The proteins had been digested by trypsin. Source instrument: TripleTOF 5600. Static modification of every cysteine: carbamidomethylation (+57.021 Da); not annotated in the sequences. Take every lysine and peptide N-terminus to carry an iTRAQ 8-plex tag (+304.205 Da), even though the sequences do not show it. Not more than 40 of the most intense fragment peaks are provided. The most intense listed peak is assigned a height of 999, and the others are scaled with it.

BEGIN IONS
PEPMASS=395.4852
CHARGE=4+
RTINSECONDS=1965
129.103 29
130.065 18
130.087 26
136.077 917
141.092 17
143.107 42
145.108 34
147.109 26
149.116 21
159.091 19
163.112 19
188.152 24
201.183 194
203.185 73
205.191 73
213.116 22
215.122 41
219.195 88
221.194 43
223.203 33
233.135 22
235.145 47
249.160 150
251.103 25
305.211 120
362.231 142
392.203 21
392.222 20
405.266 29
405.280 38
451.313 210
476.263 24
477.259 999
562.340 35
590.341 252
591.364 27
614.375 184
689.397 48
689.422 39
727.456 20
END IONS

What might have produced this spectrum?
GDIVYIYK
P(correct): 0.99

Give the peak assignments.
136.077: imm. Y
305.211: intact tag
362.231: b1
451.313: y1
477.259: b2
562.340: a3
590.341: b3
614.375: y2
689.397: b4
727.456: y3

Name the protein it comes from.
Sorbin and SH3 domain containing 1 (SORBS1, A0ABI7WUS8), residues 993 to 1000.

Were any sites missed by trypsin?
No missed cleavages.